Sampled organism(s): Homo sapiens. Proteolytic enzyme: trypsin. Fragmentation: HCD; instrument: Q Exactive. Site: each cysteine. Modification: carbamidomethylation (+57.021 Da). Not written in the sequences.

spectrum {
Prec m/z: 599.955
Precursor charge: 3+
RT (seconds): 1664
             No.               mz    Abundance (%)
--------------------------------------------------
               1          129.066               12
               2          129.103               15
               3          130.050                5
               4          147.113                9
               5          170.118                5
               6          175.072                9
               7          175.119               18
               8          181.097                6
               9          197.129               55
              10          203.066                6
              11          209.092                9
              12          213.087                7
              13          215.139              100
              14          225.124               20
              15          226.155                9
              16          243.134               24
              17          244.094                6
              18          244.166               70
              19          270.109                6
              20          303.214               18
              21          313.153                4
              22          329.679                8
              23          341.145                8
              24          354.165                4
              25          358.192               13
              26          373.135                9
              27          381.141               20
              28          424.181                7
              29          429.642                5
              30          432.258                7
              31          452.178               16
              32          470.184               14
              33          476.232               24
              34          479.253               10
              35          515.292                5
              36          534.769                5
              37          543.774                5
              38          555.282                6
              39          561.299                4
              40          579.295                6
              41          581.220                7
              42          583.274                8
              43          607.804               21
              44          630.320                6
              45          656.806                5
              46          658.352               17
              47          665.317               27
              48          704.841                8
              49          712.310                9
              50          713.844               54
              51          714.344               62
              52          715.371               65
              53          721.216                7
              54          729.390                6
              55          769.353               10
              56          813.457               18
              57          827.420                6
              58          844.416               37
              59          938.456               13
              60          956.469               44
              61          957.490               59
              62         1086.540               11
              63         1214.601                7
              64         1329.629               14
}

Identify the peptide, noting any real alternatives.
EIEPDGAELEGPEEKR
P(correct): 99%
Other contenders: none

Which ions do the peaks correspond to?
175.119 [y1], 303.214 [y2], 432.258 [y3], 561.299 [y4], 658.352 [y5], 329.679 [y5++], 715.371 [y6], 358.192 [y6++], 844.416 [y7], 479.253 [y8++], 1086.540 [y9], 543.774 [y9++], 579.295 [y10++], 1214.601 [y11], 607.804 [y11++], 1329.629 [y12], 665.317 [y12++], 713.844 [y13++], 476.232 [y13+++], 243.134 [b2], 712.310 [b7], 534.769 [y9-H2O++], 656.806 [y12-NH3++], 704.841 [y13-H2O++], 769.353 [y14-H2O++], 225.124 [b2-H2O], 354.165 [b3-H2O], 215.139 [a2], 129.066 [internal-GA], 213.087 [internal-PD], 244.094 [internal-DGA], 270.109 [internal-PDG], 341.145 [internal-PDGA], 373.135 [internal-DGAE], 583.274 [internal-PDGAEL], 714.344 [y13++ 13C]